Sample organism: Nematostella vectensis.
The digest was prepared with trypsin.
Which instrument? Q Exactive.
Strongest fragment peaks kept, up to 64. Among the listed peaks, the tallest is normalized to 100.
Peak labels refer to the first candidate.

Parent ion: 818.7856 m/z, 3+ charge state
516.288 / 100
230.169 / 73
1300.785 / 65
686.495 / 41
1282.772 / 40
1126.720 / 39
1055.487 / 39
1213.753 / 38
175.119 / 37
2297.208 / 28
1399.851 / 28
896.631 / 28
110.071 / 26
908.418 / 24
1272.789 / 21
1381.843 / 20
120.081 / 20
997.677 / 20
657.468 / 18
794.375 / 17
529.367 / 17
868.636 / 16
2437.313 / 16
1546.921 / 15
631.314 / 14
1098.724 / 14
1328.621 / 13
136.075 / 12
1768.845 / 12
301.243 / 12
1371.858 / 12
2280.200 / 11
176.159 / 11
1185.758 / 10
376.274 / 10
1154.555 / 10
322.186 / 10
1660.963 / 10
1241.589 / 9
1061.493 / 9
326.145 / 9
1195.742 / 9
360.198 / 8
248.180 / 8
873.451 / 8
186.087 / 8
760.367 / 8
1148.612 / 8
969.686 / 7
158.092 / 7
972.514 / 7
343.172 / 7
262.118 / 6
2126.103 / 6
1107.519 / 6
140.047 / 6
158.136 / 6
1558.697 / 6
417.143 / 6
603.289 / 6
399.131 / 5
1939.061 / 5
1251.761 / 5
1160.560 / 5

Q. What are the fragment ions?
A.
120.081  immonium F
136.075  immonium Y
158.092  y1-NH3+
175.119  y1+
186.087  internal GQ
230.169  tag ion
262.118  internal FN
301.243  a1+
343.172  y3-NH3+
360.198  y3+
516.288  y5+
631.314  y6+
686.495  b2+
794.375  y7+
868.636  a4+
896.631  b4+
908.418  y8+
969.686  a5+
997.677  b5+
1055.487  y9+
1098.724  a6+
1126.720  b6+
1154.555  y10+
1185.758  a7+
1195.742  b7-H2O+
1213.753  b7+
1241.589  y11+
1272.789  a8+
1282.772  b8-H2O+
1300.785  b8+
1328.621  y12+
1371.858  a9+
1381.843  b9-H2O+
1399.851  b9+
1546.921  b10+
1558.697  y14+
1660.963  b11+
1768.845  y16+
1939.061  b13+
2126.103  y17+

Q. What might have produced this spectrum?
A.
- (tmt)-VK(tmt)PLTESSVFNYDGVGQR (very high, 99%)